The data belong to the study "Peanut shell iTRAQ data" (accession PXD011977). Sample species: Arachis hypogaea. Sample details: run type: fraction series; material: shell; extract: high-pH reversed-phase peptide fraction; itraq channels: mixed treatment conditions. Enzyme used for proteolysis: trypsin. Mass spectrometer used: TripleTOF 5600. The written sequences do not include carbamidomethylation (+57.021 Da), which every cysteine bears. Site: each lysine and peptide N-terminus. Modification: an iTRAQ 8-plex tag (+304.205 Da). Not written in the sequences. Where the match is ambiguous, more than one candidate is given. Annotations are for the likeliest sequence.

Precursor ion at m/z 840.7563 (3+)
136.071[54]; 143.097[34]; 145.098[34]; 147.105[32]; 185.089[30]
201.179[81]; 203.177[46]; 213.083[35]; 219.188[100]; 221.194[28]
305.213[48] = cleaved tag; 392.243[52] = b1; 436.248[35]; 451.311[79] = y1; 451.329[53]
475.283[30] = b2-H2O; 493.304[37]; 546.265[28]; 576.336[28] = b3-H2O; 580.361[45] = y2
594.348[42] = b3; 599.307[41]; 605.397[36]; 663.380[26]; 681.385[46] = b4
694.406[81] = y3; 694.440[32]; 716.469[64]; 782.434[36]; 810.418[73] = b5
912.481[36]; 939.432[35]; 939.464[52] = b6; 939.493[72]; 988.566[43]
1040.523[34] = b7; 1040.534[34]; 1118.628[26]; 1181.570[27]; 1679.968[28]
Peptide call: STTSEETSSGSSSFFNEK
P(correct): 0.99
Elemental formula: C92[13C]14H166N26[15N]2O42
Theoretical neutral mass: 2519.2125 Da
Matched intensity: 34%